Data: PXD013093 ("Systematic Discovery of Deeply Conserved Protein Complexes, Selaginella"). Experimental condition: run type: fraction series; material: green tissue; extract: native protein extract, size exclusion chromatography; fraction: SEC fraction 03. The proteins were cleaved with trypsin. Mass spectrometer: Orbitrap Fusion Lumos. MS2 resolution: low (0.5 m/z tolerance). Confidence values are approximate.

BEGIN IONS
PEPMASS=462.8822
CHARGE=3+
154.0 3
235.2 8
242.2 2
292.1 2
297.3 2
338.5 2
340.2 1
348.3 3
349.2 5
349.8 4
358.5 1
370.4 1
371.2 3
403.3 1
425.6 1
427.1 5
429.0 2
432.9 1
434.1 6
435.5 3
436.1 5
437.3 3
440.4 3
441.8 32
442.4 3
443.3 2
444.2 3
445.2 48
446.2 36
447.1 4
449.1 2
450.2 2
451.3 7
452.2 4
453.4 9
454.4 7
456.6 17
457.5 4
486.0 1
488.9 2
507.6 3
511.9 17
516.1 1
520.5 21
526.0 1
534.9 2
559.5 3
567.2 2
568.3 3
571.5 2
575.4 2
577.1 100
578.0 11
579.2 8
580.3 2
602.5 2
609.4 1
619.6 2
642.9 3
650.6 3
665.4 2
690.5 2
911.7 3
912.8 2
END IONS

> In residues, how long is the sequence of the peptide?
A total of 12 residues.

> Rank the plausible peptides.
SM(ox)IQVDDHSNPK
Probability: 99%

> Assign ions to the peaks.
445.2 [y4] | 349.2 [y6^2 +DH] | 456.6 [y8^2 +VD] | 520.5 [y9^2 +Q] | 577.1 [y10^2 +I] | 650.6 [y11^2 +M(ox)] | 235.2 [b2 +SM(ox)] | 348.3 [b3 +I] | 575.4 [b5 +QV] | 690.5 [b6 +D] | 427.1 [y4-H2O]

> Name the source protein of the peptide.
Uncharacterized protein mBAC1-1 (mBAC1-1, D8SRL7), residues 237 to 248 (not unique: other genes encoding it, 1).

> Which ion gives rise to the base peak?
The ion y10^2 gives the peak at m/z 577.1; it corresponds to the last 10 residues (IQVDDHSNPK), charge 2+.